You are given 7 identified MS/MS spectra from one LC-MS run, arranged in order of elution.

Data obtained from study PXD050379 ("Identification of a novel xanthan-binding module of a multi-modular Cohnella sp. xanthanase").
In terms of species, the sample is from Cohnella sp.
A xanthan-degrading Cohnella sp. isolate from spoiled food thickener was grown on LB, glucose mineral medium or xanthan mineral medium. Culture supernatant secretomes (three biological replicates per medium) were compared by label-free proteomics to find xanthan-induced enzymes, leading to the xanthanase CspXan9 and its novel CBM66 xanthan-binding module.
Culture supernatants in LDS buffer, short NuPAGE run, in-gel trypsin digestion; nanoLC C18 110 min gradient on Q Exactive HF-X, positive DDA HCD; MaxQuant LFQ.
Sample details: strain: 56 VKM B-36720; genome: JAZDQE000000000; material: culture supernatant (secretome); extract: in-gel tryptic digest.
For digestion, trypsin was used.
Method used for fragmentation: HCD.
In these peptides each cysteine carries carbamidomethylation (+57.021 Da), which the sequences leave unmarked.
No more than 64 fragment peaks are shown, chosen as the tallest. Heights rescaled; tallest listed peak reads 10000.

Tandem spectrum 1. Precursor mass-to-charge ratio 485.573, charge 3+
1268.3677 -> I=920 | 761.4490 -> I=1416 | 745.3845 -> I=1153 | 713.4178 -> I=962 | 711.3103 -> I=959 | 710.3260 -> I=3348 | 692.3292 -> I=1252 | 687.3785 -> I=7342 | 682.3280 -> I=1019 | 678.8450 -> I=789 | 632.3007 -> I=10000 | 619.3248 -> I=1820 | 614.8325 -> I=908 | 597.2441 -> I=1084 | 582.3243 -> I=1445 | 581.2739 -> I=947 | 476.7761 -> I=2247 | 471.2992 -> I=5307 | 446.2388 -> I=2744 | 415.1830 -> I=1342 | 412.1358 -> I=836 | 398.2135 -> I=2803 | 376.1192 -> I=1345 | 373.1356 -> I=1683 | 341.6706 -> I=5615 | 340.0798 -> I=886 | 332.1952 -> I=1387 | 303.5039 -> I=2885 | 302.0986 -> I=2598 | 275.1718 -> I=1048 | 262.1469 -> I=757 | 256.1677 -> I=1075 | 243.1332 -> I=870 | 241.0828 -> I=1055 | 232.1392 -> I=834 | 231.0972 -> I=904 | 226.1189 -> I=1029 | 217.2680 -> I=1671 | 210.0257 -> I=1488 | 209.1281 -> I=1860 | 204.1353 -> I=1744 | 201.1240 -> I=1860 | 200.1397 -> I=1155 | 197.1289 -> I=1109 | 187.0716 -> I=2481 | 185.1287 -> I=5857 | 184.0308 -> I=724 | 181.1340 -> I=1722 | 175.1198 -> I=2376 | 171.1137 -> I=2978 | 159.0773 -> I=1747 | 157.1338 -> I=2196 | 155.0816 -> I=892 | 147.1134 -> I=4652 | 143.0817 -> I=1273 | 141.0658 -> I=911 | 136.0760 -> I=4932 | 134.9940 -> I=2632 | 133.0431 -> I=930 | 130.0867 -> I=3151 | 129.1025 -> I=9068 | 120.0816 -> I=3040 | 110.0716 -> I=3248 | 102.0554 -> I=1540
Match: GEIHCLIGENGAGK, confident
Modified residues: only the fixed ones
Molecular formula: C60H99N19O21S
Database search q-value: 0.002
Peaks accounted for:
1268.3677 -> I=920 ? | 761.4490 -> I=1416 ? | 745.3845 -> I=1153 y8 | 713.4178 -> I=962 ? | 711.3103 -> I=959 ? | 710.3260 -> I=3348 b6 | 692.3292 -> I=1252 b6-H2O | 687.3785 -> I=7342 ? | 682.3280 -> I=1019 ? | 678.8450 -> I=789 ? | 632.3007 -> I=10000 y7 | 619.3248 -> I=1820 ? | 614.8325 -> I=908 ? | 597.2441 -> I=1084 b5 | 582.3243 -> I=1445 ? | 581.2739 -> I=947 ? | 476.7761 -> I=2247 ? | 471.2992 -> I=5307 ? | 446.2388 -> I=2744 y5 | 415.1830 -> I=1342 ? | 412.1358 -> I=836 ? | 398.2135 -> I=2803 ? | 376.1192 -> I=1345 ? | 373.1356 -> I=1683 ? | 341.6706 -> I=5615 ? | 340.0798 -> I=886 ? | 332.1952 -> I=1387 y4 | 303.5039 -> I=2885 ? | 302.0986 -> I=2598 ? | 275.1718 -> I=1048 y3 | 262.1469 -> I=757 ? | 256.1677 -> I=1075 ? | 243.1332 -> I=870 ? | 241.0828 -> I=1055 ? | 232.1392 -> I=834 ? | 231.0972 -> I=904 ? | 226.1189 -> I=1029 ? | 217.2680 -> I=1671 ? | 210.0257 -> I=1488 ? | 209.1281 -> I=1860 ? | 204.1353 -> I=1744 y2 | 201.1240 -> I=1860 ? | 200.1397 -> I=1155 ? | 197.1289 -> I=1109 ? | 187.0716 -> I=2481 b2 | 185.1287 -> I=5857 ? | 184.0308 -> I=724 ? | 181.1340 -> I=1722 ? | 175.1198 -> I=2376 ? | 171.1137 -> I=2978 ? | 159.0773 -> I=1747 a2 | 157.1338 -> I=2196 ? | 155.0816 -> I=892 ? | 147.1134 -> I=4652 y1 | 143.0817 -> I=1273 ? | 141.0658 -> I=911 ? | 136.0760 -> I=4932 ? | 134.9940 -> I=2632 ? | 133.0431 -> I=930 imm(C(cam)) | 130.0867 -> I=3151 y1-NH3 | 129.1025 -> I=9068 y1-H2O | 120.0816 -> I=3040 ? | 110.0716 -> I=3248 imm(H) | 102.0554 -> I=1540 imm(E)

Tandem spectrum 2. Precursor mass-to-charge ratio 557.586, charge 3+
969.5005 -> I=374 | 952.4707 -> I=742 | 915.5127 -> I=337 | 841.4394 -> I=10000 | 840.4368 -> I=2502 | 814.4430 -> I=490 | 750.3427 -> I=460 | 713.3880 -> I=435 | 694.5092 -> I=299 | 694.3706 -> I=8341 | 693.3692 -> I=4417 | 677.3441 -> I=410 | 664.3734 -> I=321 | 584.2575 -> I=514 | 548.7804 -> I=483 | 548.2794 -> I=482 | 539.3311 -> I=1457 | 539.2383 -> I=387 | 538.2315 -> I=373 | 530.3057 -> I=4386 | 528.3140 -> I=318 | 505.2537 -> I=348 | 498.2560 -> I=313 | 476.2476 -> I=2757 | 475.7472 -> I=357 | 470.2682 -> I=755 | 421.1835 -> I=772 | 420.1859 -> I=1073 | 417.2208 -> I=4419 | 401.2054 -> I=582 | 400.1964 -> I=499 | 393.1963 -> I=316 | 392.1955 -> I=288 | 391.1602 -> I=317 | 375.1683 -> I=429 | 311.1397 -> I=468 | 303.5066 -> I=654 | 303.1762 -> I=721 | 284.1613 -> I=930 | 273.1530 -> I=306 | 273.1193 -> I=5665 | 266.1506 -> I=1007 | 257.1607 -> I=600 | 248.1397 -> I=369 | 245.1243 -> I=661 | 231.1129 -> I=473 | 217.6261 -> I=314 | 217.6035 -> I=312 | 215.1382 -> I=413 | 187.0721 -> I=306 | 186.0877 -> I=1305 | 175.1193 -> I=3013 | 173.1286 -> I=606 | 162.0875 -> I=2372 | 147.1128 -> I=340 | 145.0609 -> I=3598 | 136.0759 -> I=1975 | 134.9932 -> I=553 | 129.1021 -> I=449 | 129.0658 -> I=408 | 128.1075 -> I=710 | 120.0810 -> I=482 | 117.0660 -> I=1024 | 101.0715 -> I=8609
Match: GRFHMYEGYEPER, fairly confident
Modified residues: none
Molecular formula: C74H103N21O22S
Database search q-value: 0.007
Peaks accounted for:
969.5005 -> I=374 ? | 952.4707 -> I=742 ? | 915.5127 -> I=337 ? | 841.4394 -> I=10000 ? | 840.4368 -> I=2502 ? | 814.4430 -> I=490 ? | 750.3427 -> I=460 y6 | 713.3880 -> I=435 ? | 694.5092 -> I=299 ? | 694.3706 -> I=8341 ? | 693.3692 -> I=4417 ? | 677.3441 -> I=410 ? | 664.3734 -> I=321 ? | 584.2575 -> I=514 ? | 548.7804 -> I=483 ? | 548.2794 -> I=482 ? | 539.3311 -> I=1457 ? | 539.2383 -> I=387 ? | 538.2315 -> I=373 ? | 530.3057 -> I=4386 ? | 528.3140 -> I=318 ? | 505.2537 -> I=348 ? | 498.2560 -> I=313 b4 | 476.2476 -> I=2757 ? | 475.7472 -> I=357 ? | 470.2682 -> I=755 ? | 421.1835 -> I=772 ? | 420.1859 -> I=1073 ? | 417.2208 -> I=4419 ? | 401.2054 -> I=582 ? | 400.1964 -> I=499 ? | 393.1963 -> I=316 ? | 392.1955 -> I=288 ? | 391.1602 -> I=317 ? | 375.1683 -> I=429 ? | 311.1397 -> I=468 ? | 303.5066 -> I=654 ? | 303.1762 -> I=721 ? | 284.1613 -> I=930 ? | 273.1530 -> I=306 ? | 273.1193 -> I=5665 ? | 266.1506 -> I=1007 ? | 257.1607 -> I=600 ? | 248.1397 -> I=369 ? | 245.1243 -> I=661 ? | 231.1129 -> I=473 ? | 217.6261 -> I=314 ? | 217.6035 -> I=312 ? | 215.1382 -> I=413 ? | 187.0721 -> I=306 ? | 186.0877 -> I=1305 ? | 175.1193 -> I=3013 y1 | 173.1286 -> I=606 ? | 162.0875 -> I=2372 ? | 147.1128 -> I=340 ? | 145.0609 -> I=3598 ? | 136.0759 -> I=1975 imm(Y) | 134.9932 -> I=553 ? | 129.1021 -> I=449 ? | 129.0658 -> I=408 ? | 128.1075 -> I=710 ? | 120.0810 -> I=482 imm(F) | 117.0660 -> I=1024 ? | 101.0715 -> I=8609 ?

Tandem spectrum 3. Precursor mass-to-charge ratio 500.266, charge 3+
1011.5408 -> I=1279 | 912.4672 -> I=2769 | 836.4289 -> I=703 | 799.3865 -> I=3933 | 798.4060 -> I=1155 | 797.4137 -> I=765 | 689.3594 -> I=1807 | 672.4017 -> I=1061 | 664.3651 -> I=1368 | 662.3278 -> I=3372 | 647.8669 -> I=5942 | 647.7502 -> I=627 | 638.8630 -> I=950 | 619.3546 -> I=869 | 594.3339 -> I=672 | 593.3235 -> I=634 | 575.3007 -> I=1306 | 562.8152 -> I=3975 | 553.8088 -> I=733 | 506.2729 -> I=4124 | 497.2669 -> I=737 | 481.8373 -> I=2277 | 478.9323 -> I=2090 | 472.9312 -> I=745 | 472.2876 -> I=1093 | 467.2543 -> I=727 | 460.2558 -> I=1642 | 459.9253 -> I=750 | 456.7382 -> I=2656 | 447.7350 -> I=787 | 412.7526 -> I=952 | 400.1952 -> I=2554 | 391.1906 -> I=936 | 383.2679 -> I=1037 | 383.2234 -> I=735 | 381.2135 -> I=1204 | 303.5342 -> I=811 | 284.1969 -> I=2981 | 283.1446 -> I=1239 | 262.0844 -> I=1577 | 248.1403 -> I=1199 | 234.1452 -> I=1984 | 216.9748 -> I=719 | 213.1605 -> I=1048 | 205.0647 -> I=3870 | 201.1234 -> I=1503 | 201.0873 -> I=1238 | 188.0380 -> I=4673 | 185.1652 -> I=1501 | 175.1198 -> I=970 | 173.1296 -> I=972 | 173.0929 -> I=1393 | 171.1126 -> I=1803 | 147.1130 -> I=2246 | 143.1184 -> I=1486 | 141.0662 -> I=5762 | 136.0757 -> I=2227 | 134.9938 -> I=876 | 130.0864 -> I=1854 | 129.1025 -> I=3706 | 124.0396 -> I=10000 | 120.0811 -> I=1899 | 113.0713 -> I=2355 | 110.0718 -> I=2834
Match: GM[Oxidation]GLIVLHSGHFSK, confident
Modified residues: oxidation on M2
Molecular formula: C67H107N19O18S
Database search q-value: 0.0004
Peaks accounted for:
1011.5408 -> I=1279 y9 | 912.4672 -> I=2769 y8 | 836.4289 -> I=703 ? | 799.3865 -> I=3933 y7 | 798.4060 -> I=1155 ? | 797.4137 -> I=765 ? | 689.3594 -> I=1807 ? | 672.4017 -> I=1061 ? | 664.3651 -> I=1368 ? | 662.3278 -> I=3372 y6 | 647.8669 -> I=5942 y12^2 | 647.7502 -> I=627 ? | 638.8630 -> I=950 y12-H2O^2 | 619.3546 -> I=869 y11^2 | 594.3339 -> I=672 ? | 593.3235 -> I=634 ? | 575.3007 -> I=1306 ? | 562.8152 -> I=3975 y10^2 | 553.8088 -> I=733 y10-H2O^2 | 506.2729 -> I=4124 y9^2 | 497.2669 -> I=737 y9-H2O^2 | 481.8373 -> I=2277 ? | 478.9323 -> I=2090 precursor-CH4SO^3 | 472.9312 -> I=745 ? | 472.2876 -> I=1093 ? | 467.2543 -> I=727 ? | 460.2558 -> I=1642 ? | 459.9253 -> I=750 ? | 456.7382 -> I=2656 y8^2 | 447.7350 -> I=787 y8-H2O^2 | 412.7526 -> I=952 ? | 400.1952 -> I=2554 y7^2 | 391.1906 -> I=936 y7-H2O^2 | 383.2679 -> I=1037 internal GLIV | 383.2234 -> I=735 ? | 381.2135 -> I=1204 y3 | 303.5342 -> I=811 ? | 284.1969 -> I=2981 internal GLI | 283.1446 -> I=1239 ? | 262.0844 -> I=1577 b3 | 248.1403 -> I=1199 ? | 234.1452 -> I=1984 y2 | 216.9748 -> I=719 ? | 213.1605 -> I=1048 internal IV | 205.0647 -> I=3870 b2 | 201.1234 -> I=1503 ? | 201.0873 -> I=1238 ? | 188.0380 -> I=4673 ? | 185.1652 -> I=1501 internal IV-CO | 175.1198 -> I=970 ? | 173.1296 -> I=972 ? | 173.0929 -> I=1393 ? | 171.1126 -> I=1803 internal GL | 147.1130 -> I=2246 y1 | 143.1184 -> I=1486 internal GL-CO | 141.0662 -> I=5762 b2-CH4SO | 136.0757 -> I=2227 ? | 134.9938 -> I=876 ? | 130.0864 -> I=1854 y1-NH3 | 129.1025 -> I=3706 y1-H2O | 124.0396 -> I=10000 ? | 120.0811 -> I=1899 imm(F) | 113.0713 -> I=2355 ? | 110.0718 -> I=2834 imm(H)

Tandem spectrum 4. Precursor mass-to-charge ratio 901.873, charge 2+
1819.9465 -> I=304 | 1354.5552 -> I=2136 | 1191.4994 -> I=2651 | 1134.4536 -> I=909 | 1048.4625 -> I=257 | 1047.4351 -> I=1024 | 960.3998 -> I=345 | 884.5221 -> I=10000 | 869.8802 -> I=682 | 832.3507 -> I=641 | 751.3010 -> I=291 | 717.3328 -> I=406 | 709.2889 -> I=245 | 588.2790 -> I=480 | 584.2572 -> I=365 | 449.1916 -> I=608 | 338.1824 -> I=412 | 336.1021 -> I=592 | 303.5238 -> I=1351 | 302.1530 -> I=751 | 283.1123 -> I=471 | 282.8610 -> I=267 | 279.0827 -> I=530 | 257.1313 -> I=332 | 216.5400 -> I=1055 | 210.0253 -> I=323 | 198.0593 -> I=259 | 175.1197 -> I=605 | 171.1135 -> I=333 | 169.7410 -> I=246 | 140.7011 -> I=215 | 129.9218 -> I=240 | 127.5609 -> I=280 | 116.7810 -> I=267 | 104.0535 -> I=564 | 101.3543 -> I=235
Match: IGMM[Oxidation]YGSSQDESYYR, confident
Modified residues: oxidation on M4
Molecular formula: C76H111N19O28S2
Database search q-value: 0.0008
Peaks accounted for:
1819.9465 -> I=304 ? | 1354.5552 -> I=2136 y11 | 1191.4994 -> I=2651 y10 | 1134.4536 -> I=909 y9 | 1048.4625 -> I=257 ? | 1047.4351 -> I=1024 y8 | 960.3998 -> I=345 y7 | 884.5221 -> I=10000 ? | 869.8802 -> I=682 precursor-CH4SO^2 | 832.3507 -> I=641 y6 | 751.3010 -> I=291 y12^2 | 717.3328 -> I=406 y5 | 709.2889 -> I=245 ? | 588.2790 -> I=480 y4 | 584.2572 -> I=365 ? | 449.1916 -> I=608 b4 | 338.1824 -> I=412 y2 | 336.1021 -> I=592 ? | 303.5238 -> I=1351 ? | 302.1530 -> I=751 b3 | 283.1123 -> I=471 ? | 282.8610 -> I=267 ? | 279.0827 -> I=530 ? | 257.1313 -> I=332 ? | 216.5400 -> I=1055 ? | 210.0253 -> I=323 ? | 198.0593 -> I=259 ? | 175.1197 -> I=605 y1 | 171.1135 -> I=333 b2 | 169.7410 -> I=246 ? | 140.7011 -> I=215 ? | 129.9218 -> I=240 ? | 127.5609 -> I=280 ? | 116.7810 -> I=267 ? | 104.0535 -> I=564 imm(M) | 101.3543 -> I=235 ?

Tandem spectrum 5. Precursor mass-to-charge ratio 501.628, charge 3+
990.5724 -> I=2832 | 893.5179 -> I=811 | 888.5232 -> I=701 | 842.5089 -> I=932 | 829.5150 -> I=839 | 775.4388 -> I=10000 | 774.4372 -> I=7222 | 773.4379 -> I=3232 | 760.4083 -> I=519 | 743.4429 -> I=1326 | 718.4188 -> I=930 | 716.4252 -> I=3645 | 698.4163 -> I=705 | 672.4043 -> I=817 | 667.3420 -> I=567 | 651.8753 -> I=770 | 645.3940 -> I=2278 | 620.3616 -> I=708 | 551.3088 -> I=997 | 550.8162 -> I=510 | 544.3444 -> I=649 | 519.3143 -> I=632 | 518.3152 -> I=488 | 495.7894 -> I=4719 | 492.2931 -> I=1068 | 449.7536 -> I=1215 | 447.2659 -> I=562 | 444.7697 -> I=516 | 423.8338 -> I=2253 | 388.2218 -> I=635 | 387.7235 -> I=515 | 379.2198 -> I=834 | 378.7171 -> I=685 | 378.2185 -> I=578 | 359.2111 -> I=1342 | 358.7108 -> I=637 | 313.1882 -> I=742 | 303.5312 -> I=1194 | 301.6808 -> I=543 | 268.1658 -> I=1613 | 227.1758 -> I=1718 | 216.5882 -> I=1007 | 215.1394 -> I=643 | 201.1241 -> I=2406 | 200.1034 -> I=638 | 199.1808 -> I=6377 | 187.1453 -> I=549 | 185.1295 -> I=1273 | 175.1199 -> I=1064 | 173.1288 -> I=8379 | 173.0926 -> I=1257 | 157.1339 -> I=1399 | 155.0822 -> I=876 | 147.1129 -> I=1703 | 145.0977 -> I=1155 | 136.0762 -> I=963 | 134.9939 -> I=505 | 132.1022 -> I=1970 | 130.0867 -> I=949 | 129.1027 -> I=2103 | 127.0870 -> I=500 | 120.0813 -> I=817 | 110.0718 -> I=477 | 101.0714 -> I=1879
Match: SILAQPPHTIGAGIK, fairly confident
Modified residues: none
Molecular formula: C68H115N19O19
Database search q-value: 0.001
Peaks accounted for:
990.5724 -> I=2832 y10 | 893.5179 -> I=811 y9 | 888.5232 -> I=701 ? | 842.5089 -> I=932 ? | 829.5150 -> I=839 ? | 775.4388 -> I=10000 ? | 774.4372 -> I=7222 ? | 773.4379 -> I=3232 ? | 760.4083 -> I=519 ? | 743.4429 -> I=1326 ? | 718.4188 -> I=930 ? | 716.4252 -> I=3645 ? | 698.4163 -> I=705 ? | 672.4043 -> I=817 ? | 667.3420 -> I=567 ? | 651.8753 -> I=770 y13^2 | 645.3940 -> I=2278 ? | 620.3616 -> I=708 ? | 551.3088 -> I=997 y11-NH3^2 | 550.8162 -> I=510 y11-H2O^2 | 544.3444 -> I=649 ? | 519.3143 -> I=632 ? | 518.3152 -> I=488 ? | 495.7894 -> I=4719 y10^2 | 492.2931 -> I=1068 ? | 449.7536 -> I=1215 ? | 447.2659 -> I=562 y9^2 | 444.7697 -> I=516 ? | 423.8338 -> I=2253 ? | 388.2218 -> I=635 ? | 387.7235 -> I=515 ? | 379.2198 -> I=834 ? | 378.7171 -> I=685 ? | 378.2185 -> I=578 ? | 359.2111 -> I=1342 ? | 358.7108 -> I=637 ? | 313.1882 -> I=742 internal LAQ | 303.5312 -> I=1194 ? | 301.6808 -> I=543 ? | 268.1658 -> I=1613 ? | 227.1758 -> I=1718 ? | 216.5882 -> I=1007 ? | 215.1394 -> I=643 ? | 201.1241 -> I=2406 b2 | 200.1034 -> I=638 ? | 199.1808 -> I=6377 ? | 187.1453 -> I=549 ? | 185.1295 -> I=1273 ? | 175.1199 -> I=1064 ? | 173.1288 -> I=8379 a2 | 173.0926 -> I=1257 ? | 157.1339 -> I=1399 ? | 155.0822 -> I=876 ? | 147.1129 -> I=1703 y1 | 145.0977 -> I=1155 ? | 136.0762 -> I=963 ? | 134.9939 -> I=505 ? | 132.1022 -> I=1970 ? | 130.0867 -> I=949 y1-NH3 | 129.1027 -> I=2103 y1-H2O | 127.0870 -> I=500 ? | 120.0813 -> I=817 ? | 110.0718 -> I=477 imm(H) | 101.0714 -> I=1879 imm(Q)

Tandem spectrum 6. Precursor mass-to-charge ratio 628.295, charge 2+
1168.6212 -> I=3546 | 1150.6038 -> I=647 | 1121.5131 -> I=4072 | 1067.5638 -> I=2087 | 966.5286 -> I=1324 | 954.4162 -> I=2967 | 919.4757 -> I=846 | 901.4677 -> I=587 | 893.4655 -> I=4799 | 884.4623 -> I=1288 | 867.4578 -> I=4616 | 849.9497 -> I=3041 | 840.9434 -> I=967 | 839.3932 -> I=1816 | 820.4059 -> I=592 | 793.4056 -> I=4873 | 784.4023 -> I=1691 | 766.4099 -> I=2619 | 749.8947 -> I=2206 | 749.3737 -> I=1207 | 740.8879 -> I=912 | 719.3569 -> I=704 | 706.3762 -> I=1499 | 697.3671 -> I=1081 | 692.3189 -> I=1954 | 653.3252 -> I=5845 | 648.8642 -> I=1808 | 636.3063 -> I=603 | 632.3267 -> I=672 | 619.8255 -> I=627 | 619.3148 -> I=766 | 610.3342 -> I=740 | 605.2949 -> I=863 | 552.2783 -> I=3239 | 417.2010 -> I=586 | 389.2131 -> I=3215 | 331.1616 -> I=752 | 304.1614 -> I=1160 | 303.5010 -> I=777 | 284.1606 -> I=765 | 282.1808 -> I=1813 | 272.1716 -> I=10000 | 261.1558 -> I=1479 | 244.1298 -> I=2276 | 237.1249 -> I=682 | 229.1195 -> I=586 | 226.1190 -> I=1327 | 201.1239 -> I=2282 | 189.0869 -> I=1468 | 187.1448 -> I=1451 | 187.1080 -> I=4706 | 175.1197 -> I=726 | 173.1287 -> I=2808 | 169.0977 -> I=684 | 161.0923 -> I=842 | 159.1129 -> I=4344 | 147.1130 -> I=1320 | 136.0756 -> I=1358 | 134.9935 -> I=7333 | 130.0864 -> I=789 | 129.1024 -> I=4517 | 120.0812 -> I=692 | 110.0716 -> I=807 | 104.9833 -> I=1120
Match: TSIDFSSVDER, fairly confident
Modified residues: none
Molecular formula: C52H82N14O22
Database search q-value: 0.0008
Peaks accounted for:
1168.6212 -> I=3546 ? | 1150.6038 -> I=647 ? | 1121.5131 -> I=4072 ? | 1067.5638 -> I=2087 ? | 966.5286 -> I=1324 ? | 954.4162 -> I=2967 y8 | 919.4757 -> I=846 ? | 901.4677 -> I=587 ? | 893.4655 -> I=4799 ? | 884.4623 -> I=1288 ? | 867.4578 -> I=4616 ? | 849.9497 -> I=3041 ? | 840.9434 -> I=967 ? | 839.3932 -> I=1816 y7 | 820.4059 -> I=592 ? | 793.4056 -> I=4873 ? | 784.4023 -> I=1691 ? | 766.4099 -> I=2619 ? | 749.8947 -> I=2206 ? | 749.3737 -> I=1207 ? | 740.8879 -> I=912 ? | 719.3569 -> I=704 ? | 706.3762 -> I=1499 ? | 697.3671 -> I=1081 ? | 692.3189 -> I=1954 y6 | 653.3252 -> I=5845 ? | 648.8642 -> I=1808 ? | 636.3063 -> I=603 ? | 632.3267 -> I=672 ? | 619.8255 -> I=627 ? | 619.3148 -> I=766 ? | 610.3342 -> I=740 ? | 605.2949 -> I=863 y5 | 552.2783 -> I=3239 ? | 417.2010 -> I=586 b4 | 389.2131 -> I=3215 ? | 331.1616 -> I=752 ? | 304.1614 -> I=1160 y2 | 303.5010 -> I=777 ? | 284.1606 -> I=765 b3-H2O | 282.1808 -> I=1813 ? | 272.1716 -> I=10000 ? | 261.1558 -> I=1479 ? | 244.1298 -> I=2276 ? | 237.1249 -> I=682 ? | 229.1195 -> I=586 ? | 226.1190 -> I=1327 ? | 201.1239 -> I=2282 ? | 189.0869 -> I=1468 b2 | 187.1448 -> I=1451 ? | 187.1080 -> I=4706 ? | 175.1197 -> I=726 y1 | 173.1287 -> I=2808 ? | 169.0977 -> I=684 ? | 161.0923 -> I=842 a2 | 159.1129 -> I=4344 ? | 147.1130 -> I=1320 ? | 136.0756 -> I=1358 ? | 134.9935 -> I=7333 ? | 130.0864 -> I=789 ? | 129.1024 -> I=4517 ? | 120.0812 -> I=692 imm(F) | 110.0716 -> I=807 ? | 104.9833 -> I=1120 ?

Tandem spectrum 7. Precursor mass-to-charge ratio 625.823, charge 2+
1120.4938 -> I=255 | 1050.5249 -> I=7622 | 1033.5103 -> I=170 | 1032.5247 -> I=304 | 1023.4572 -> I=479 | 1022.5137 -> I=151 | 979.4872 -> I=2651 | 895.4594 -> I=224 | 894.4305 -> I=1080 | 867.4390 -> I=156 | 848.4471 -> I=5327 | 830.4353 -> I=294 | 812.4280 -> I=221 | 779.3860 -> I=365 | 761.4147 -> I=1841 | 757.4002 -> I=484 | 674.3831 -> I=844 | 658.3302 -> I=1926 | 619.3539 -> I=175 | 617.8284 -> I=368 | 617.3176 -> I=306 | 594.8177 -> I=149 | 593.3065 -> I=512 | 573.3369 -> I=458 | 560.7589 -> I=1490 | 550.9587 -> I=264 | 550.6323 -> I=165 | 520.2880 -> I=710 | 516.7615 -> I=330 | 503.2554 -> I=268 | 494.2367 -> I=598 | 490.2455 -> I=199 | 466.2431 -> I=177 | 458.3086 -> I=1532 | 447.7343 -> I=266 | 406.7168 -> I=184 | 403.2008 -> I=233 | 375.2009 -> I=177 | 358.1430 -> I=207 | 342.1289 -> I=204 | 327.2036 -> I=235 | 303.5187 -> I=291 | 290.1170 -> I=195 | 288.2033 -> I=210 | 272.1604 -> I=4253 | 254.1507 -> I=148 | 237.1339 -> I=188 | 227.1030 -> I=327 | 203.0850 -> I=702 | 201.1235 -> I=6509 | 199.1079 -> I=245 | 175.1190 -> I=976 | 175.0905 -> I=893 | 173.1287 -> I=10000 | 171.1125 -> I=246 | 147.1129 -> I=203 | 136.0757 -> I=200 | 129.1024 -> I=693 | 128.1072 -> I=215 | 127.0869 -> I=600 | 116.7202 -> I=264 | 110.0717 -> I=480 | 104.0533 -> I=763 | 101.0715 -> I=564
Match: TVAMSSTDGLIR, confident
Modified residues: none
Molecular formula: C51H91N15O19S
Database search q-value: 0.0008
Peaks accounted for:
1120.4938 -> I=255 ? | 1050.5249 -> I=7622 y10 | 1033.5103 -> I=170 ? | 1032.5247 -> I=304 ? | 1023.4572 -> I=479 ? | 1022.5137 -> I=151 ? | 979.4872 -> I=2651 y9 | 895.4594 -> I=224 ? | 894.4305 -> I=1080 ? | 867.4390 -> I=156 ? | 848.4471 -> I=5327 y8 | 830.4353 -> I=294 y8-H2O | 812.4280 -> I=221 ? | 779.3860 -> I=365 ? | 761.4147 -> I=1841 y7 | 757.4002 -> I=484 ? | 674.3831 -> I=844 y6 | 658.3302 -> I=1926 ? | 619.3539 -> I=175 ? | 617.8284 -> I=368 ? | 617.3176 -> I=306 ? | 594.8177 -> I=149 ? | 593.3065 -> I=512 ? | 573.3369 -> I=458 y5 | 560.7589 -> I=1490 ? | 550.9587 -> I=264 ? | 550.6323 -> I=165 ? | 520.2880 -> I=710 ? | 516.7615 -> I=330 y10-H2O^2 | 503.2554 -> I=268 ? | 494.2367 -> I=598 ? | 490.2455 -> I=199 y9^2 | 466.2431 -> I=177 ? | 458.3086 -> I=1532 y4 | 447.7343 -> I=266 ? | 406.7168 -> I=184 ? | 403.2008 -> I=233 b4 | 375.2009 -> I=177 ? | 358.1430 -> I=207 ? | 342.1289 -> I=204 ? | 327.2036 -> I=235 ? | 303.5187 -> I=291 ? | 290.1170 -> I=195 internal AMS | 288.2033 -> I=210 y2 | 272.1604 -> I=4253 b3 | 254.1507 -> I=148 b3-H2O | 237.1339 -> I=188 ? | 227.1030 -> I=327 ? | 203.0850 -> I=702 internal AM | 201.1235 -> I=6509 b2 | 199.1079 -> I=245 ? | 175.1190 -> I=976 y1 | 175.0905 -> I=893 internal AM-CO | 173.1287 -> I=10000 a2 | 171.1125 -> I=246 internal VA | 147.1129 -> I=203 ? | 136.0757 -> I=200 ? | 129.1024 -> I=693 ? | 128.1072 -> I=215 ? | 127.0869 -> I=600 ? | 116.7202 -> I=264 ? | 110.0717 -> I=480 ? | 104.0533 -> I=763 imm(M) | 101.0715 -> I=564 ?